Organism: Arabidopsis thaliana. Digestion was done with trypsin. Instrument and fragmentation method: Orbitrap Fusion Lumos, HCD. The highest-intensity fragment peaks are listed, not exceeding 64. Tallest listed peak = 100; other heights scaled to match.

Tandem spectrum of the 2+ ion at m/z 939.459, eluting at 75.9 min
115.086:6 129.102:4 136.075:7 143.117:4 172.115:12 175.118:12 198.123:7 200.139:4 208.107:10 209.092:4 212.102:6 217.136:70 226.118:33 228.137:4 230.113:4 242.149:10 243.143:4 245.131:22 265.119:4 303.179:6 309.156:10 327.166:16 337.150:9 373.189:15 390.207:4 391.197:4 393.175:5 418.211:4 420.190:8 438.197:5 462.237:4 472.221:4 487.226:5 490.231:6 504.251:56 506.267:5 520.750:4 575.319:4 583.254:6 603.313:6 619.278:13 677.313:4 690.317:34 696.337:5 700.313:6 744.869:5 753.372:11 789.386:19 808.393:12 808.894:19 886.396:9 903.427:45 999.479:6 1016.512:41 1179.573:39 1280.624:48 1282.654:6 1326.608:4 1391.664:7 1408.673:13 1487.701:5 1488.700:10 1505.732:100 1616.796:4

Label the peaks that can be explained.
| m/z | ion |
|---|---|
| 136.075 | Imm-Y |
| 175.118 | y_1 |
| 198.123 | internal-QP-CO |
| 212.102 | internal-QT-H2O |
| 217.136 | a_2 |
| 226.118 | internal-QP |
| 230.113 | internal-QT |
| 242.149 | internal-IQ |
| 245.131 | b_2 |
| 265.119 | internal-TY |
| 303.179 | y_3 |
| 309.156 | internal-PQT-H2O |
| 327.166 | internal-PQT |
| 373.189 | b_3 |
| 390.207 | y_4 |
| 391.197 | internal-YLN |
| 393.175 | internal-QTY |
| 487.226 | y_5-NH3 |
| 490.231 | internal-PQTY |
| 504.251 | y_5 |
| 603.313 | internal-PQTYL |
| 619.278 | y_6 |
| 690.317 | y_7 |
| 696.337 | y_13-NH3²⁺ |
| 753.372 | y_14²⁺ |
| 789.386 | y_8 |
| 808.393 | y_15-H2O²⁺ |
| 808.894 | y_15-NH3²⁺ |
| 886.396 | y_9-NH3 |
| 903.427 | y_9 |
| 999.479 | y_10-NH3 |
| 1016.512 | y_10 |
| 1179.573 | y_11 |
| 1280.624 | y_12 |
| 1391.664 | y_13-NH3 |
| 1408.673 | y_13 |
| 1487.701 | y_14-H2O |
| 1488.700 | b_13 |
| 1505.732 | y_14 |

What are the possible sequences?
MIQPQTYLNVADNSGAR - 99%

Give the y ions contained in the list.
y1, y3, y4, y5, y6, y7, y8, y9, y10, y11, y12, y13 and y14.

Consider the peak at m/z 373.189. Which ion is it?
At m/z 373.189: b_3, corresponding to the first 3 residues (MIQ), charge 1+.